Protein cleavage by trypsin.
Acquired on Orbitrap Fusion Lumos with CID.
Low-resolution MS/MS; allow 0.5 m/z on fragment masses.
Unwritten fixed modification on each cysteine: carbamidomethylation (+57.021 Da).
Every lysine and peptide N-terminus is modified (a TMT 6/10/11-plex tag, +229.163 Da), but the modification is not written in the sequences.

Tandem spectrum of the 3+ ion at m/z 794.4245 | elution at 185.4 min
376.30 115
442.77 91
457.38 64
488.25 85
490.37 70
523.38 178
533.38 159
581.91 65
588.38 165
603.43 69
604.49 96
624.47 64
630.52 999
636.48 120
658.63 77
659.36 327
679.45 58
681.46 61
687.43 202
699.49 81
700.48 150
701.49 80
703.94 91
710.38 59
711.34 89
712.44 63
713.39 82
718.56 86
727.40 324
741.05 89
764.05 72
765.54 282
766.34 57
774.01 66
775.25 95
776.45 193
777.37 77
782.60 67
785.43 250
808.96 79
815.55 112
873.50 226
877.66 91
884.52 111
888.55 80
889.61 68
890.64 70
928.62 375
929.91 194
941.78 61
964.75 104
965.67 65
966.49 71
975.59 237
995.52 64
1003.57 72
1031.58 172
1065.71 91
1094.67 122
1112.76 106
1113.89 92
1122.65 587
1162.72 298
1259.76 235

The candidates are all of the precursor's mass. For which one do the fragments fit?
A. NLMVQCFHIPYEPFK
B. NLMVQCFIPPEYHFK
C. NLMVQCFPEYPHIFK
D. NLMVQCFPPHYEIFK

Result: D, NLMVQCFPPHYEIFK. b and y ions that find a matching peak: 13 for A, 13 for B, 17 for C and 23 for D.

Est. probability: 99%
Interpreted peaks:
  376.30 y1
  457.38 b2
  523.38 y2
  533.38 y6++
  581.91 y7++
  588.38 b3
  630.52 y8++
  636.48 y3
  687.43 b4
  703.94 y9++
  718.56 b10-H2O++
  727.40 b10++
  765.54 y4
  766.34 y4 iso1
  808.96 b11++
  815.55 b5
  873.50 b12++
  888.55 y12-H2O++
  928.62 y5
  929.91 b13++
  975.59 b6
  1003.57 b14++
  1065.71 y6
  1122.65 b7
  1162.72 y7
  1259.76 y8